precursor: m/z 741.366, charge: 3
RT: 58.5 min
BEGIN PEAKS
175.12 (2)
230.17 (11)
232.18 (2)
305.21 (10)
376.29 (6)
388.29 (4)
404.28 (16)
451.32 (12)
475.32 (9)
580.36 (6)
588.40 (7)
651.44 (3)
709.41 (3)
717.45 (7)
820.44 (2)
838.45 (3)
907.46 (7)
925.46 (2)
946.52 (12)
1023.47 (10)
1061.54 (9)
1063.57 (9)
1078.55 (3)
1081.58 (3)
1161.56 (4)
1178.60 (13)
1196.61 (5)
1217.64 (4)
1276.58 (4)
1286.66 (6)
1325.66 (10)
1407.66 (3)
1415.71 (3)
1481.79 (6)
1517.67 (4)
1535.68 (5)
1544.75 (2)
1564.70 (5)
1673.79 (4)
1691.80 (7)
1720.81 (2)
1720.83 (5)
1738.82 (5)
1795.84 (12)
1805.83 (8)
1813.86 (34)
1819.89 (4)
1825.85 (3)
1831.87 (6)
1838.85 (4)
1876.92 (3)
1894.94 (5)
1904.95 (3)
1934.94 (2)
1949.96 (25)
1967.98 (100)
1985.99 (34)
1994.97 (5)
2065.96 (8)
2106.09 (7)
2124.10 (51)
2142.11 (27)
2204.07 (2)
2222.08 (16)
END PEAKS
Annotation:
ion	m/z
cleaved tag	305.21
a1+	376.29
b1+	404.28
y1+	451.32
b2+	475.32
y2+	580.36
b3+	588.40
y3+	709.41
b4+	717.45
y4-H2O+	820.44
y4+	838.45
b6+	946.52
b7+	1061.54
y6-H3PO4+	1063.57
y6+	1161.56
y7-H3PO4+	1178.60
b8+	1217.64
y7+	1276.58
b9-H3PO4+	1286.66
y9-H3PO4+	1407.66
b10-H3PO4+	1415.71
b11-H3PO4+	1544.75
b12-H3PO4+	1673.79
y12-H3PO4+	1720.83
prec+	2222.08
Candidate: [TMTpro]-VALENDDRS[Phospho]EEEK[TMTpro]
Certainty: very strong
Mods: a TMTpro tag on the N-terminus, phosphorylation on S9 and a TMTpro tag on K13
Chemical formula: C77[13C]14H151N20[15N]4O37P
Calculated mass: 2221.0761 Da
Backbone bonds with an ion: 11 of 12
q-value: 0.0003
Species: Mus musculus
Neutral mass: 2221.076 Da

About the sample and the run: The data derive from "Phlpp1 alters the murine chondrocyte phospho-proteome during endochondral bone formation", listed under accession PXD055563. This sample is of Mus musculus origin. Sample conditions: material: chondrocytes; extract: phosphopeptide enriched (Fe-NTA); fraction: 12. Enzyme: trypsin. Instrument | Orbitrap Fusion Lumos.